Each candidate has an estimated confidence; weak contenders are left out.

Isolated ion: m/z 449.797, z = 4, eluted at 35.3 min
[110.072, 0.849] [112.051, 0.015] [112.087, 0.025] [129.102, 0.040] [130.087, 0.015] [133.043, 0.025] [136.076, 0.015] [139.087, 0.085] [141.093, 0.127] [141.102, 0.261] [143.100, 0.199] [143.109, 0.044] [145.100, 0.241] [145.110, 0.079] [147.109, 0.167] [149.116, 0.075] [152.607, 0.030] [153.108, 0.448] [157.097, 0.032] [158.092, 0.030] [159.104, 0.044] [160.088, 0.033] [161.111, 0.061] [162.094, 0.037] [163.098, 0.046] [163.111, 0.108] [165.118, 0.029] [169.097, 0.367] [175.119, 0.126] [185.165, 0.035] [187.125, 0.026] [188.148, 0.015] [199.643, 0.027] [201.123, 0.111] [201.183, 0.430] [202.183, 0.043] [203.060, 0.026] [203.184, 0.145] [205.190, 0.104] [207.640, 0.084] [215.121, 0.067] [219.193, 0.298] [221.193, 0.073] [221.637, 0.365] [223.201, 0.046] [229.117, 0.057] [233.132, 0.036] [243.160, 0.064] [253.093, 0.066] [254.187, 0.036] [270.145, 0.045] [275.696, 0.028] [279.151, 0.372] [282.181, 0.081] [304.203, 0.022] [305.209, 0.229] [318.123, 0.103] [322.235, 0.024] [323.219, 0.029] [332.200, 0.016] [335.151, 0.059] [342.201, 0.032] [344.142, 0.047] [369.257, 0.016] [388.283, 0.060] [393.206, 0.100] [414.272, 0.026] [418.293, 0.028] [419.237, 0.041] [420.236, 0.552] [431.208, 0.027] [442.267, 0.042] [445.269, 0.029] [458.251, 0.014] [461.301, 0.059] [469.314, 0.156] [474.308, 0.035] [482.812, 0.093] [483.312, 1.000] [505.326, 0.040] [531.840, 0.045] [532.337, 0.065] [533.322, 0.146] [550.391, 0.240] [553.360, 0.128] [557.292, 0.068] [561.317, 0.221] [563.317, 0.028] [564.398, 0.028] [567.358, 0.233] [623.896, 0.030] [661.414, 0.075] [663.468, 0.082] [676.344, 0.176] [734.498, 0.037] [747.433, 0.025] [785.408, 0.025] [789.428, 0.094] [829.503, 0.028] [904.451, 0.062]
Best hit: (+304.21)-DLK(+304.21)PAIVK(+304.21), probability 99%
Calculated mass: 1795.1699 Da; Intensity explained: 23%; Residues the ladder does not order: V7-K8
Peak annotations: 483.312 [b3²⁺] | 420.236 [b1] | 567.358 [b5²⁺] | 305.209 [tag ion] | 533.322 [b2] | 663.468 [y3] | 282.181 [internal PAI] | 531.840 [b4²⁺] | 505.326 [a2] | 734.498 [y4] | 474.308 [b3-H2O²⁺] | 623.896 [b6²⁺] | 275.696 [y2²⁺]

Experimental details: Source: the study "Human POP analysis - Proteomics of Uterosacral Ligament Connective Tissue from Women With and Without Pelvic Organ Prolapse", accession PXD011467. The specimen is from Homo sapiens. The enzyme used for digestion was trypsin. The spectra were recorded on Q Exactive.